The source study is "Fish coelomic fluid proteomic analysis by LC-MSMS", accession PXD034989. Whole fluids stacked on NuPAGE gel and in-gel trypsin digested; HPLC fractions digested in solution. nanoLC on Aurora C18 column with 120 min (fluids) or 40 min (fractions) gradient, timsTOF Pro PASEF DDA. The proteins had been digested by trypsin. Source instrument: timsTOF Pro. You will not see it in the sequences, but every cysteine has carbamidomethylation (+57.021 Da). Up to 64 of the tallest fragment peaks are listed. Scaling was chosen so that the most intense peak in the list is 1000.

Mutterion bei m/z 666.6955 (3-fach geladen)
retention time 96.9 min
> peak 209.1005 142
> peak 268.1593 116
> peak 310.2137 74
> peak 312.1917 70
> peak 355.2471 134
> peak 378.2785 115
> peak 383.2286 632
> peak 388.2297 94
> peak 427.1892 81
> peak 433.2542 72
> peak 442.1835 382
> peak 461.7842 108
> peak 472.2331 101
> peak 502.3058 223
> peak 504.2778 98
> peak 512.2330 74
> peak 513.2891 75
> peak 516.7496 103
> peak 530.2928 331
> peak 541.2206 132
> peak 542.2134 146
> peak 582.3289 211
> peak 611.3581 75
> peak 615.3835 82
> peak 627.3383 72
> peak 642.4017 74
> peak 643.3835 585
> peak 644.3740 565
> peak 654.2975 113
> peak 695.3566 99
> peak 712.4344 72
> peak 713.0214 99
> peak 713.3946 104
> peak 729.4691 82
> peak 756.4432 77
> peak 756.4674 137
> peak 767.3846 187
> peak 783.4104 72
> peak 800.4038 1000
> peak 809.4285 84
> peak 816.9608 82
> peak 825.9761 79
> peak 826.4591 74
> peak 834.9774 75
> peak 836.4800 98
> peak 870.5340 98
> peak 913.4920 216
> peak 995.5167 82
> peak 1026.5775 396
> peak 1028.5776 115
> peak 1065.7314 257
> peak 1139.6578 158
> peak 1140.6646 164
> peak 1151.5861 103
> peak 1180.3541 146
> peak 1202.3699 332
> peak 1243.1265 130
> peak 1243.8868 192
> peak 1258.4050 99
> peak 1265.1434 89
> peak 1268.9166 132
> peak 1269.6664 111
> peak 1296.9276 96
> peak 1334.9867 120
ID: DDVPLTAFILISMNHALK (confidence 0.90)
Modifications: none | Chemical formula: C91H148N22O26S | Error: -0.5 ppm | Explained intensity: 39% | Backbone bonds with an ion: 7 of 17 | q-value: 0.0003 | Observed mass: 1997.065 Da | Residues whose order the peaks leave open: D1-V3, L5-F8, S12-M13, N14-K18
Annotated peaks: int VPL = 310.2137, int PLT = 312.1917, int PLTA = 383.2286, b4 = 427.1892, int PLTAF = 530.2928, y5 = 582.3289, int PLTAFI = 643.3835, y7 = 800.4038, y15-H2O²⁺ = 825.9761, y15-NH3²⁺ = 826.4591, y15²⁺ = 834.9774, y8 = 913.4920, y9 = 1026.5775, y10 = 1139.6578, y10 13C = 1140.6646